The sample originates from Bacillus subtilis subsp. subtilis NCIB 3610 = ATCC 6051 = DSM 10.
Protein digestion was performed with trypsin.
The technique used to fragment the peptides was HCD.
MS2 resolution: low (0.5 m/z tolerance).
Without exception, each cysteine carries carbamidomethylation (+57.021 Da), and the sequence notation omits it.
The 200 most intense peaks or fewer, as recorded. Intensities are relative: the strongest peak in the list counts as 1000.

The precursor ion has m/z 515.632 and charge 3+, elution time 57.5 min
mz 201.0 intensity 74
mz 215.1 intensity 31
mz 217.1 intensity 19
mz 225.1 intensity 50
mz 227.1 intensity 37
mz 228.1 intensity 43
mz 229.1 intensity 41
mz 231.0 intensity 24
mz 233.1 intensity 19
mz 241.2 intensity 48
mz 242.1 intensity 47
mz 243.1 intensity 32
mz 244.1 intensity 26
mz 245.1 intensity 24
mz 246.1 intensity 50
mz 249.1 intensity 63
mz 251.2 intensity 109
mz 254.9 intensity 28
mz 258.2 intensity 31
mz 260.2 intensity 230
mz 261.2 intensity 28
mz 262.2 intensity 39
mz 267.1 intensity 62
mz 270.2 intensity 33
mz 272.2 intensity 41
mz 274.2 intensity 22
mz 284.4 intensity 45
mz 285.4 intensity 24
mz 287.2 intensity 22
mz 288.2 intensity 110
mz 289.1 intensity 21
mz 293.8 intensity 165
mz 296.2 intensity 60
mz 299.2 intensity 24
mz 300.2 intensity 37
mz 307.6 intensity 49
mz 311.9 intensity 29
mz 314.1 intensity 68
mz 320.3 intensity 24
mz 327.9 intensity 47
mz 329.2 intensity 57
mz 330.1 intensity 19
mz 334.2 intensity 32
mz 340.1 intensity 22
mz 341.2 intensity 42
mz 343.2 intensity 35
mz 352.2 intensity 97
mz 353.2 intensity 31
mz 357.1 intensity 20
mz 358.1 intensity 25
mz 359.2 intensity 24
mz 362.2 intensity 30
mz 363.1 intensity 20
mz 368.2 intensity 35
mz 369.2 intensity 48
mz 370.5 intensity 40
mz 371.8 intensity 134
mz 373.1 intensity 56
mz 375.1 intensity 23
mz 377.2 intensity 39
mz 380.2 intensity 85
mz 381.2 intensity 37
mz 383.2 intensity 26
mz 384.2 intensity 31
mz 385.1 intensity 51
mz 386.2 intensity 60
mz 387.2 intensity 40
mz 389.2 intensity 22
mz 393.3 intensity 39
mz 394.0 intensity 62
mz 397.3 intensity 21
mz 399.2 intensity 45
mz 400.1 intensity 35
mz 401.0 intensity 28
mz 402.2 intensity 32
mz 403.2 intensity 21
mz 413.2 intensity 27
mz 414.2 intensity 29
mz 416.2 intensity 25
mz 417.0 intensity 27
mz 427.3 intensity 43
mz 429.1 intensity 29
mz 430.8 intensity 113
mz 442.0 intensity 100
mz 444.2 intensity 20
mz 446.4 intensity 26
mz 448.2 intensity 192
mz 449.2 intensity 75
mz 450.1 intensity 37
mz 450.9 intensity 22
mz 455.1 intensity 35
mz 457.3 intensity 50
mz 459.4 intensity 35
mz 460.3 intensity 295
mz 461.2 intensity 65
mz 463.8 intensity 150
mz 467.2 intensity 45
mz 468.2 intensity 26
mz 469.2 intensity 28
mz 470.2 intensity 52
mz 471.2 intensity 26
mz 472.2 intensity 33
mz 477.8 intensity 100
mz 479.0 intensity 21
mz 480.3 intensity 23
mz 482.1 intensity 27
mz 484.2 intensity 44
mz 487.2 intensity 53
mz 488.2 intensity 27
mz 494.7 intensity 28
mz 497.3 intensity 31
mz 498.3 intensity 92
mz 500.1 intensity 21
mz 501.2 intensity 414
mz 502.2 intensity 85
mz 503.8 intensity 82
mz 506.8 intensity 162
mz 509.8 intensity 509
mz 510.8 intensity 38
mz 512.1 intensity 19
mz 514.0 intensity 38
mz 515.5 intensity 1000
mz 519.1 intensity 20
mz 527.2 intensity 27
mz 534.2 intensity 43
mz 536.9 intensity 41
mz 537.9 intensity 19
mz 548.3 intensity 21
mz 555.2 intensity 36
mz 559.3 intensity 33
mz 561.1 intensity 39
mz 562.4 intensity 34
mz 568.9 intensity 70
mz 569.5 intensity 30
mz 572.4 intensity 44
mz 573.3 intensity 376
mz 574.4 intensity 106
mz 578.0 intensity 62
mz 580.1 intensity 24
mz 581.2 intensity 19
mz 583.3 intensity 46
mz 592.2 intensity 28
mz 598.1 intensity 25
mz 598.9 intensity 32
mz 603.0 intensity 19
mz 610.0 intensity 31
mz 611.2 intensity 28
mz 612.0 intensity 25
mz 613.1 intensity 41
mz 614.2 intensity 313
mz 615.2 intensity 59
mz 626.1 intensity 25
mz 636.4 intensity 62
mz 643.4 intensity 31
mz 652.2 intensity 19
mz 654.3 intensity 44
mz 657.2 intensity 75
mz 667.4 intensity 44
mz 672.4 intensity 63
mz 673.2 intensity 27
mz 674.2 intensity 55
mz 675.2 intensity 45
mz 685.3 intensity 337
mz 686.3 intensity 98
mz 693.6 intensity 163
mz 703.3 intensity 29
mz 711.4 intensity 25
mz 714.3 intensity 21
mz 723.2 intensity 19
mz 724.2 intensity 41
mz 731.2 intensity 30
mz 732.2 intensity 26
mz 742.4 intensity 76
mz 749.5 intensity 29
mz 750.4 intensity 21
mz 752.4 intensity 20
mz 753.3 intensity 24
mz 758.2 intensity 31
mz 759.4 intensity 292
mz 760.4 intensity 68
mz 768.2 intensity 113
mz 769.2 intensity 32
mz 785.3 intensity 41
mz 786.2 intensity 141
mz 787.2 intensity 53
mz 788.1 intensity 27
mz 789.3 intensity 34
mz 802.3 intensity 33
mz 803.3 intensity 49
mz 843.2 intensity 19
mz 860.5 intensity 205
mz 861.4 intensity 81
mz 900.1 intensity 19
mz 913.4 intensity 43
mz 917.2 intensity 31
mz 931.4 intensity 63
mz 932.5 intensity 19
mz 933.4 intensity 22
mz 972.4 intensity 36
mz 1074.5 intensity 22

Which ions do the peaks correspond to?
260.2 is y2 +LK, 373.1 is y3 +L, 460.3 is y4 +S, 573.3 is y5 +L, 759.4 is y6 +W, 380.2 is y6++, 860.5 is y7 +T, 430.8 is y7++, 931.4 is y8 +A, 258.2 is b2 +TR, 386.2 is b3 +Q, 501.2 is b4 +D, 251.2 is b4++, 614.2 is b5 +L, 307.6 is b5++, 685.3 is b6 +A, 972.4 is b8 +TW, 484.2 is b4-NH3, 509.8 is p-H2O+++, 461.2 is y4 M+1, 502.2 is b4 M+1, 574.4 is y5 M+1, 615.2 is b5 M+1, 686.3 is b6 M+1, 760.4 is y6 M+1, 861.4 is y7 M+1, 932.5 is y8 M+1

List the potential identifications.
TRQDLATWLSLLK, probability 99%

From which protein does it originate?
Putative teichuronic acid biosynthesis glycosyltransferase TuaG (tuaG, O32268), residues 176 to 188.

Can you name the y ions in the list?
y2, y3, y4, y5, y6, y7 and y8.

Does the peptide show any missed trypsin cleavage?
1, namely after R2.

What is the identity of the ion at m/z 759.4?
For m/z 759.4, the assignment is y6: the last 6 residues (WLSLLK), charge 1+.